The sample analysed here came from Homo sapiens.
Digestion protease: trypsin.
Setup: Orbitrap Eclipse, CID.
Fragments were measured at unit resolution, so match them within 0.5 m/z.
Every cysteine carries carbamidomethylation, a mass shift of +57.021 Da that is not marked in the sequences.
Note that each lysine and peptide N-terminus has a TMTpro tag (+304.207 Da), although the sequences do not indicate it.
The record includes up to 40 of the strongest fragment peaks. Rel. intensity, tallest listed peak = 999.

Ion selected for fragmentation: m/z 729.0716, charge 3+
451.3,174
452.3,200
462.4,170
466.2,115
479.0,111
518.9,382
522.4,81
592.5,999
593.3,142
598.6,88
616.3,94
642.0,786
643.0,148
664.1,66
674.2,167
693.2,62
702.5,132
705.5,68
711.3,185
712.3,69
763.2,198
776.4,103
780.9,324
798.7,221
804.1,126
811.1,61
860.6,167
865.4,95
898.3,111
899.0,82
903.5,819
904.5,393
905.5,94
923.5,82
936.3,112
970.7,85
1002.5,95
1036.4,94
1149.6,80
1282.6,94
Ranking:
1. DENIFLFVPNLIGYAR (high, 90%)
Modified residues: only the fixed ones
Explained intensity: 63%
Backbone bonds with an ion: 8 of 15
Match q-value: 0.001
Source protein: CDP-diacylglycerol--inositol 3-phosphatidyltransferase (CDIPT, O14735)
Measured neutral mass: 2184.193 Da
Annotated peaks: 592.5 [b7++], 903.5 [y8], 642.0 [b8++], 904.5 [y8 isotope], 518.9 [b6++], 452.3 [y8++], 462.4 [b5++], 860.6 [b12++], 804.1 [b11++], 466.2 [y4], 776.4 [b4], 1002.5 [y9], 1036.4 [b6], 1282.6 [b8], 970.7 [b14++], 923.5 [b5], 1149.6 [y10], 705.5 [y12++]